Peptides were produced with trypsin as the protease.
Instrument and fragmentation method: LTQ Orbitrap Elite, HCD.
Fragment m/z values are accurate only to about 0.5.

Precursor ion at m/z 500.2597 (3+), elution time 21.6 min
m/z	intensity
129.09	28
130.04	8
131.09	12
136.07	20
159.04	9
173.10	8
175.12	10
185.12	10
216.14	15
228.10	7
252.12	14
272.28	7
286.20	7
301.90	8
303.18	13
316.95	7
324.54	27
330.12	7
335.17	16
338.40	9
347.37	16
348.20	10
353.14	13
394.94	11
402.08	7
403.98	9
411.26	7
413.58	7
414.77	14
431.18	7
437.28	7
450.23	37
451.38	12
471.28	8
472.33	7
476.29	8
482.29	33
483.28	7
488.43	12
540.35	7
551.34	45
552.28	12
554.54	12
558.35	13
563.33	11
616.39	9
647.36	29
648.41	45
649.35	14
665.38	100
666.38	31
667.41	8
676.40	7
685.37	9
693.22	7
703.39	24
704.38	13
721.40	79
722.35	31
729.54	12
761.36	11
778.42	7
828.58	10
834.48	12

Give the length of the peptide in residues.
Peptide length = 13 residues.

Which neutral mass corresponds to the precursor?
In daltons, 1497.757, from (m/z − 1.00728) × 3.

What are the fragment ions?
y1 +R	175.12
y2 +Q	303.18
y3 +F	450.23
y4 +T	551.34
y5 +N	665.38
y6 +I	778.42
y9++ +PSY	563.33
b2 +GT	159.04
b6	558.35
b8 +YI	834.48
y2-NH3	286.20
y5-H2O	647.36
b3-H2O	228.10
b6-H2O	540.35
b7-H2O	703.39
a2	131.09
b5 or y7++	471.28
b7 or y12++	721.40
imm(Y)	136.07
y3 iso1	451.38
y4 iso1	552.28
y5 iso1	666.38
b7-H2O iso1	704.38

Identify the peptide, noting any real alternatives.
GTSKPSYINTFQR (prob. 99%)

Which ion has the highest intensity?
At m/z 665.38 the ion is y5, which denotes the last 5 residues (NTFQR), charge 1+.

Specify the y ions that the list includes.
y1, y2, y3, y4, y5, y6 and y9.